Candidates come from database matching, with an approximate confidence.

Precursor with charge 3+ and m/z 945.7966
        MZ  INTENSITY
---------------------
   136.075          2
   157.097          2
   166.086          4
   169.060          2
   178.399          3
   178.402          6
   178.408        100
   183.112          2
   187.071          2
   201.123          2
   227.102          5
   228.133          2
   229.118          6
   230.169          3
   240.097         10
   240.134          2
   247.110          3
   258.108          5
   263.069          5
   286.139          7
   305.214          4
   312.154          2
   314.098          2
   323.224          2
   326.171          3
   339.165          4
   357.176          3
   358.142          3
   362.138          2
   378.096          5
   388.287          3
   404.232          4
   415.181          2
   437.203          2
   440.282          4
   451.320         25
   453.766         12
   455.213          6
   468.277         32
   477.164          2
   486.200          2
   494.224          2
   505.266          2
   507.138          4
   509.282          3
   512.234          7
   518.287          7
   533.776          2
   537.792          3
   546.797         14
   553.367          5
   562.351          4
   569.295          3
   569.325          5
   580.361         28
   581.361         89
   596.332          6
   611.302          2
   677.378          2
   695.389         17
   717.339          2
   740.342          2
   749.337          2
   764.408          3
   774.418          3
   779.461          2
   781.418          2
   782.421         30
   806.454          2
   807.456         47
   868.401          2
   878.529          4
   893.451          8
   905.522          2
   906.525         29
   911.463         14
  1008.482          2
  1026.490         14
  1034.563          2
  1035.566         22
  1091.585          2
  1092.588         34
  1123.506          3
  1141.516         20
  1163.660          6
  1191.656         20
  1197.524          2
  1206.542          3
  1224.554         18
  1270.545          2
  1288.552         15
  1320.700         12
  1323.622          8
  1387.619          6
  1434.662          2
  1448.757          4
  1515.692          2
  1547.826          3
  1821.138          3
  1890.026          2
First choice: [TMTpro]-YIPEVEGVEQVM[Oxidation]DDESDEK[TMTpro], probability 99%
Molecular formula: C109[13C]14H193N23[15N]4O46S
Explained intensity: 73%
Backbone bonds with an ion: 17 of 18
From protein: NFU1 iron-sulfur cluster scaffold homolog, mitochondrial (NFU1, Q9UMS0)
Organism: Homo sapiens
Order not shown by the fragments: P3-E4
Peak annotations:
m/z 136.075: imm. Y
m/z 157.097: int GV
m/z 169.060: int EG-H2O
m/z 187.071: int EG
m/z 201.123: int EV-CO
m/z 227.102: int PE
m/z 228.133: int QV
m/z 229.118: int EV
m/z 240.097: int EQ-H2O
m/z 247.110: int VM[Oxidation]
m/z 258.108: int EQ
m/z 263.069: int M[Oxidation]D
m/z 286.139: int VEG
m/z 305.214: tag ion
m/z 326.171: int PEV
m/z 339.165: int VEQ-H2O
m/z 357.176: int VEQ
m/z 362.138: int VM[Oxidation]D
m/z 378.096: int M[Oxidation]DD
m/z 415.181: int EVEG
m/z 440.282: a1
m/z 451.320: y1
m/z 455.213: int PEVE
m/z 468.277: b1
m/z 477.164: int VM[Oxidation]DD
m/z 507.138: int M[Oxidation]DDE
m/z 512.234: int PEVEG
m/z 553.367: a2
m/z 562.351: y2-H2O
m/z 580.361: y2
m/z 581.361: b2
m/z 611.302: int PEVEGV
m/z 677.378: y3-H2O
m/z 695.389: y3
m/z 749.337: y10-H2O^2
m/z 764.408: y4-H2O
m/z 779.461: a4
m/z 782.421: y4
m/z 807.456: b4
m/z 878.529: a5
m/z 893.451: y5-H2O
m/z 906.525: b5
m/z 911.463: y5
m/z 1008.482: y6-H2O
m/z 1026.490: y6
m/z 1035.566: b6
m/z 1092.588: b7
m/z 1123.506: y7-H2O
m/z 1141.516: y7
m/z 1163.660: a8
m/z 1191.656: b8
m/z 1224.554: y8-CH4SO
m/z 1270.545: y8-H2O
m/z 1288.552: y8
m/z 1320.700: b9
m/z 1323.622: y9-CH4SO
m/z 1387.619: y9
m/z 1448.757: b10
m/z 1515.692: y10
m/z 1547.826: b11

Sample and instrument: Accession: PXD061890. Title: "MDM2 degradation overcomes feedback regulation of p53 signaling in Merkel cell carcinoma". The biological source of the sample is Homo sapiens. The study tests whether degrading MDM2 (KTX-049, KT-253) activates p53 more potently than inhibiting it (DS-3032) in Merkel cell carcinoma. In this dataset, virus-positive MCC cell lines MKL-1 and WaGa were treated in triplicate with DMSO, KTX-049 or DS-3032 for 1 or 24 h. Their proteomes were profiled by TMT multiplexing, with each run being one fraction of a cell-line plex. The peptides come from proteins digested with trypsin. How were the spectra acquired? On Orbitrap Fusion Lumos, using HCD.